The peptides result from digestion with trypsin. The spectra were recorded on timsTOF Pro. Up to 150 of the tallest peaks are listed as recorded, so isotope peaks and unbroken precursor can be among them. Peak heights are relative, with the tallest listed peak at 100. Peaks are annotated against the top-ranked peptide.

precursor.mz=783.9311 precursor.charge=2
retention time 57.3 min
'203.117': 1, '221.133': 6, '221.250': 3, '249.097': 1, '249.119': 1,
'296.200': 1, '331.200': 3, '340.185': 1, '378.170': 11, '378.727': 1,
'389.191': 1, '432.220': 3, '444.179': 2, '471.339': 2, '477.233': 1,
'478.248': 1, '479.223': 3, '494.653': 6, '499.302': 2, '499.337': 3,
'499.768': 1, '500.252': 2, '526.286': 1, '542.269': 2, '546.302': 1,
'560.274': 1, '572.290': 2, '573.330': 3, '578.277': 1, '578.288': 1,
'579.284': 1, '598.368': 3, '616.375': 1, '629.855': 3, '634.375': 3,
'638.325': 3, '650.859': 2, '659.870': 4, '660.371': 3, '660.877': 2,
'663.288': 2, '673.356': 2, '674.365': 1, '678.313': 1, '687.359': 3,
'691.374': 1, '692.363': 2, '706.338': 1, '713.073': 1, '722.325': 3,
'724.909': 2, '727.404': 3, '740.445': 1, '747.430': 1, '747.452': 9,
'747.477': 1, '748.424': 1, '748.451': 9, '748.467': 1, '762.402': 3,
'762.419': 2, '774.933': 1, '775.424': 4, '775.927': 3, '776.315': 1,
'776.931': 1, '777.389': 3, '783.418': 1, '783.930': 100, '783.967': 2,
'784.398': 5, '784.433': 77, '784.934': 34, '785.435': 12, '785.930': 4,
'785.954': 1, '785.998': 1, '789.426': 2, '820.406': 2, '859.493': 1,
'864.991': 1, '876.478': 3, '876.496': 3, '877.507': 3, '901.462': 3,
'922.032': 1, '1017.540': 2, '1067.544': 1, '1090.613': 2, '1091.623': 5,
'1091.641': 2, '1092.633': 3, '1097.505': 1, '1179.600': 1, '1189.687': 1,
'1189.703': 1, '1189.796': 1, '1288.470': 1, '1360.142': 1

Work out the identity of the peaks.
* 249.12 = b2
* 340.19 = internal-LEP
* 378.17 = b3
* 477.23 = b4
* 560.27 = b5-H2O
* 578.28 = b5
* 579.28 = b5 iso1
* 650.86 = y11-H2O²⁺
* 659.87 = y11²⁺
* 660.37 = y11²⁺ iso1
* 660.88 = y11²⁺ iso2
* 673.36 = b6-H2O
* 674.37 = b6-H2O iso1
* 691.37 = b6
* 747.45 = y6
* 748.45 = y6 iso1
* 774.93 = p-H2O²⁺
* 775.42 = p-NH3²⁺
* 775.93 = p-NH3²⁺ iso1
* 783.93 = p²⁺
* 784.43 = p²⁺ iso1
* 784.93 = p²⁺ iso2
* 785.44 = p²⁺ iso3
* 820.41 = b7
* 876.50 = y7
* 1090.61 = y9
* 1189.69 = y10

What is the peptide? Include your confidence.
TFEVTLEPLSFKR
Conf.: confident